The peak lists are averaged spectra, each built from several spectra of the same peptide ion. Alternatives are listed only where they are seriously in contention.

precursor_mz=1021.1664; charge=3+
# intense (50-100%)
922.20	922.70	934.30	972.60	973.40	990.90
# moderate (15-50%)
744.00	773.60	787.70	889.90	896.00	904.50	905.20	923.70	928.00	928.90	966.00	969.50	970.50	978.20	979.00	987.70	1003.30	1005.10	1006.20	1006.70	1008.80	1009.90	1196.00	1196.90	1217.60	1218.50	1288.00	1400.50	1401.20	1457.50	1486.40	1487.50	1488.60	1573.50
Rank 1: FLSHCLLVTLACHHPGDFTPAMHASLDK
Probability correct: 90%
Other possibilities: none
Modifications: none
Chemical formula: C137H209N37O37S3
Monoisotopic mass: 3060.4772 Da
Bond coverage: 4 of 27
Protein match: Hemoglobin subunit alpha-1/2 (Hba1, P01946)
Organism: Rattus norvegicus
Stretches of unproven order: F1-H14, P15-D17, F18-T19, P20-L26, D27-K28
Annotation: y14^2 = 744.00; b26^3 = 934.30; y9 = 969.50; y9 iso1 = 970.50; b27^3 or y27^3 = 972.60; b18-H2O^2 = 987.70; y11 = 1217.60; y11 iso1 = 1218.50

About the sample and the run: Sample species: Rattus norvegicus. Fragmentation was done with CID. Fragment masses are of low resolution, good to about 0.5 m/z.